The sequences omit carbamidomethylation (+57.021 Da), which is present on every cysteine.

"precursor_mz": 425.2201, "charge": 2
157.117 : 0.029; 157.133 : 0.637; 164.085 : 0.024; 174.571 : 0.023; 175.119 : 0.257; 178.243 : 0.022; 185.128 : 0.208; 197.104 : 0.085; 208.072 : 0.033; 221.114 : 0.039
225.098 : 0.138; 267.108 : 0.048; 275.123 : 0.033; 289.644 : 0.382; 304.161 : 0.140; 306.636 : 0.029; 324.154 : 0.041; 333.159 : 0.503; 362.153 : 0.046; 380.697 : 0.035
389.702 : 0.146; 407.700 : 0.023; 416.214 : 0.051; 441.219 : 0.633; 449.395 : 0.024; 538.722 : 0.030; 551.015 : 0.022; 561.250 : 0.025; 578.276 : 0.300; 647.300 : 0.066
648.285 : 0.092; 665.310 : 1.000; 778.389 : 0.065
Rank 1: ALSHHER
Estimated probability: 0.99
Molecular formula: C35H56N14O11; Calculated mass: 848.4253 Da; Intensity explained: 93%; Backbone bonds with an ion: 6 of 6; Source protein: Serotransferrin (TF, P02787); Taxon: Homo sapiens; Cleavage: one end was not made by the enzyme; Stretches of unproven order: none
Identified fragments:
157.117 : 0.029 ?; 157.133 : 0.637 a2; 164.085 : 0.024 ?; 174.571 : 0.023 ?; 175.119 : 0.257 y1; 178.243 : 0.022 ?; 185.128 : 0.208 b2; 197.104 : 0.085 internal SH-CO; 208.072 : 0.033 ?; 221.114 : 0.039 ?
225.098 : 0.138 internal SH; 267.108 : 0.048 internal HE; 275.123 : 0.033 internal HH; 289.644 : 0.382 y4++; 304.161 : 0.140 y2; 306.636 : 0.029 ?; 324.154 : 0.041 y5-H2O++; 333.159 : 0.503 y5++; 362.153 : 0.046 ?; 380.697 : 0.035 y6-H2O++
389.702 : 0.146 y6++; 407.700 : 0.023 ?; 416.214 : 0.051 precursor-H2O++; 441.219 : 0.633 y3; 449.395 : 0.024 ?; 538.722 : 0.030 ?; 551.015 : 0.022 ?; 561.250 : 0.025 y4-NH3; 578.276 : 0.300 y4; 647.300 : 0.066 y5-H2O
648.285 : 0.092 y5-NH3; 665.310 : 1.000 y5; 778.389 : 0.065 y6

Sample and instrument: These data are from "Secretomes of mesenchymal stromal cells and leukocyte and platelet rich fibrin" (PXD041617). The sample material stems from Homo sapiens. Recorded for this sample: material: L-PRF conditioned medium; extract: conditioned medium, 3 kDa ultrafiltration. Enzyme used for proteolysis: trypsin. Tandem mass spectra were obtained on LTQ Orbitrap Elite by means of HCD fragmentation.